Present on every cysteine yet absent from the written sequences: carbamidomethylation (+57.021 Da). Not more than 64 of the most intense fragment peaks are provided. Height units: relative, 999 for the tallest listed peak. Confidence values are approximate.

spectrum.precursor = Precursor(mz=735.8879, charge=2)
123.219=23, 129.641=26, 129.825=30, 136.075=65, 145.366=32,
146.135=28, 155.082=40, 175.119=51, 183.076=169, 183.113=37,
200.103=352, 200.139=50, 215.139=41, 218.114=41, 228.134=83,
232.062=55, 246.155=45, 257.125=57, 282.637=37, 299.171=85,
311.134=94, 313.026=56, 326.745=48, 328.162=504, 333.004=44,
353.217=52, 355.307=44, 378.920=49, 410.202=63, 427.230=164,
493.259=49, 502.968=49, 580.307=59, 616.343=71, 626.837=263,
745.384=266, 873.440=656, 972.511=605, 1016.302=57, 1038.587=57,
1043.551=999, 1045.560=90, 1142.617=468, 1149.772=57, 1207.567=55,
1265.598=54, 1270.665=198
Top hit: AQQVAVQEQEIAR via the M+1 peak
Probability: 90%
Could also be: nothing close
Modified residues: none
Monoisotopic mass: 1468.7634 Da
Matched intensity: 81%
Backbone bonds with an ion: 9 of 12
Protein match: Flotillin-1 (FLOT1, O75955)
Protein positions: 262-274
Precursor neutral mass: 1469.761 Da (M+1 peak)
Assigned peaks: 175.119 is y1, 246.155 is y2, 616.343 is y5, 745.384 is y6, 873.440 is y7, 972.511 is y8, 1043.551 is y9, 1142.617 is y10, 1270.665 is y11, 200.103 is b2, 328.162 is b3, 427.230 is b4, 626.837 is y11-H2O²⁺, 183.076 is b2-NH3, 311.134 is b3-NH3, 410.202 is b4-NH3, 580.307 is b6-NH3, 200.139 is internal-QV-CO, 228.134 is internal-QV, 257.125 is internal-QQ, 299.171 is internal-QVA

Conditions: The origin of the sample is Homo sapiens. Proteins were proteolysed with trypsin. Fragment ions were generated by HCD.